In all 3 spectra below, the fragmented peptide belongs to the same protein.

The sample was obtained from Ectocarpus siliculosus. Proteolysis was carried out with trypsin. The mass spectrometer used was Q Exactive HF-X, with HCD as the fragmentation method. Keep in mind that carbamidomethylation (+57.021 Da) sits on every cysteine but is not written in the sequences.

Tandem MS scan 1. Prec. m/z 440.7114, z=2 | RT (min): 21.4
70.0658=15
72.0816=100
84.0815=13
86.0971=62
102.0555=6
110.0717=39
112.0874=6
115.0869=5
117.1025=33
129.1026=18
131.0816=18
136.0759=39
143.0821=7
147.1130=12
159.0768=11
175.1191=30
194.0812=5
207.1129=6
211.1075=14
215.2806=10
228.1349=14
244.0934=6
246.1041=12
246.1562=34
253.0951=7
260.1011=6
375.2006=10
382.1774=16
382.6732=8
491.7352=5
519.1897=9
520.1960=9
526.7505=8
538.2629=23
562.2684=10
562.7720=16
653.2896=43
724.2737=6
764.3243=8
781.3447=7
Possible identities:
1. VQDYEAR (secure)
Matched peaks: imm V 72.0816; y5 653.2896; imm Y 136.0759; y2 246.1562; y1 175.1191; y4 538.2629; b2-NH3 211.1075; b2 228.1349; y3 375.2006; y6-NH3 764.3243; y6 781.3447; imm R-NH3 112.0874; imm E 102.0555; int. QD 244.0934

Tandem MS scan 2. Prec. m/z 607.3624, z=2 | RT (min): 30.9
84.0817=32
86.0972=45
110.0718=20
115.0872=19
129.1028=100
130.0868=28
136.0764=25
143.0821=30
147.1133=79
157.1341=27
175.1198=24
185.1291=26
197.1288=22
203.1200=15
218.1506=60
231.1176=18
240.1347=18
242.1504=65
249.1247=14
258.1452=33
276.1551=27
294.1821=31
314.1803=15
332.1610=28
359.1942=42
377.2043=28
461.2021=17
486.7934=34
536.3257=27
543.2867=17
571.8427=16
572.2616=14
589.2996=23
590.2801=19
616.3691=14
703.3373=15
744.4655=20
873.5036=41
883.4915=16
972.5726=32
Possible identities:
1. AAVVEKDVAIAK (secure)
Matched peaks: y1-H2O 129.1028; y1 147.1133; b3 242.1504; y2 218.1506; imm L/I 86.0972; y8 873.5036; y9²⁺ 486.7934; int. EK 258.1452; y9 972.5726; imm K-NH3 84.0817; b2 143.0821; y1-NH3 130.0868; y10²⁺ 536.3257; int. AI-CO 157.1341; int. AI 185.1291; y7 744.4655; a2 115.0872; int. EK-H2O 240.1347; b9 883.4915; y11²⁺ 571.8427; y6 616.3691

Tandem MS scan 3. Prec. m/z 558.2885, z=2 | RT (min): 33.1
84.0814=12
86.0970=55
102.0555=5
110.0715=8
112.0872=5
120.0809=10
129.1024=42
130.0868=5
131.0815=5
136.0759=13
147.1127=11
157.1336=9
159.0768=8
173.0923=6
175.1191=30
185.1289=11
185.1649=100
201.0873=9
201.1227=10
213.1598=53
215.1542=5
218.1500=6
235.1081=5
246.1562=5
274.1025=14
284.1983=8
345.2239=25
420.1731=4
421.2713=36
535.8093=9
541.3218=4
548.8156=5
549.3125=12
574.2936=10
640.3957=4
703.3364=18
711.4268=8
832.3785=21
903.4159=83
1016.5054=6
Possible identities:
1. VLAEENDGIR (secure)
Matched peaks: a2 185.1649; y8 903.4159; imm L/I 86.0970; b2 213.1598; y1 175.1191; y3 345.2239; y7 832.3785; y6 703.3364; int. LA 185.1289; y5 574.2936; int. LA-CO 157.1336; int. AE 201.0873; b3 284.1983; y9 1016.5054; int. AE-CO 173.0923; imm E 102.0555; imm R-NH3 112.0872

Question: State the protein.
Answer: Uncharacterized protein (Esi_0015_0135, D8LFM2).

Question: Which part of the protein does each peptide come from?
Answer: AAVVEKDVAIAK (274-285), VQDYEAR (339-345), VLAEENDGIR (348-357).

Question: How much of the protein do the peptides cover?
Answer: Coverage by residue: 29 of 595 (5%).